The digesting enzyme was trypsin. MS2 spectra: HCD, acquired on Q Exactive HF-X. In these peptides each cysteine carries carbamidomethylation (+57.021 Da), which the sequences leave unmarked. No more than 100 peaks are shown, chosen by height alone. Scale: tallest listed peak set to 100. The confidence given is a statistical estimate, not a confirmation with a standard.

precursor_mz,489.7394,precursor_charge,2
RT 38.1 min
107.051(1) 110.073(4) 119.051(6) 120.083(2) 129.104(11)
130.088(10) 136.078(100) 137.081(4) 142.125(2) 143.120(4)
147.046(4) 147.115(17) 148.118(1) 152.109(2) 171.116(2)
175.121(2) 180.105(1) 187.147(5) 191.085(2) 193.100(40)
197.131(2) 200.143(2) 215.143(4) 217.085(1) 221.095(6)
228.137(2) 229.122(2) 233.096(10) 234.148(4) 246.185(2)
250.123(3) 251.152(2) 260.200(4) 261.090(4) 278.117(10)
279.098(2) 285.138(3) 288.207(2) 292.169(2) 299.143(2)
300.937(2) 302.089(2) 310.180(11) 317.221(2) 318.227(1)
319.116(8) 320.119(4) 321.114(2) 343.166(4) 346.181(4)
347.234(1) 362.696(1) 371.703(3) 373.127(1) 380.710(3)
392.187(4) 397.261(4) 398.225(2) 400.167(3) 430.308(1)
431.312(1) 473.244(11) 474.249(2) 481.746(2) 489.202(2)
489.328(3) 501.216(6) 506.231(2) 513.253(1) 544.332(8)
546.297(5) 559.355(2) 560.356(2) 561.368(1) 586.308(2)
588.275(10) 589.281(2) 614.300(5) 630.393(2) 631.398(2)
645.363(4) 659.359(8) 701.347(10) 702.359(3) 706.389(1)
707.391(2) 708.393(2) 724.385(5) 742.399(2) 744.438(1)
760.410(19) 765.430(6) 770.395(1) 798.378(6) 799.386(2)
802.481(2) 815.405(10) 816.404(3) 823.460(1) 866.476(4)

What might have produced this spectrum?
- YNIDYYK - 99%

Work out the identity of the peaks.
147.115 y1; 310.180 y2; 473.244 y3; 588.275 y4; 815.405 y6; 278.117 b2; 506.231 b4; 129.104 y1-18; 130.088 y1-17; 292.169 y2-18; 798.378 y6-17; 261.090 b2-17; 250.123 a2; 200.143 internal NI-28; 228.137 internal NI; 229.122 internal ID; 343.166 internal NID; 392.187 internal IDY; 136.078 Imm-Y; 137.081 Imm-Y M+1; 148.118 y1 M+1; 474.249 y3 M+1; 589.281 y4 M+1; 799.386 y6-17 M+1; 816.404 y6 M+1

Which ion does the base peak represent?
The annotation at m/z 136.078 is Imm-Y, which stands for the immonium ion of tyrosine.

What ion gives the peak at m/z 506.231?
The ion b4 gives the peak at m/z 506.231; it corresponds to the first 4 residues (YNID), charge 1+.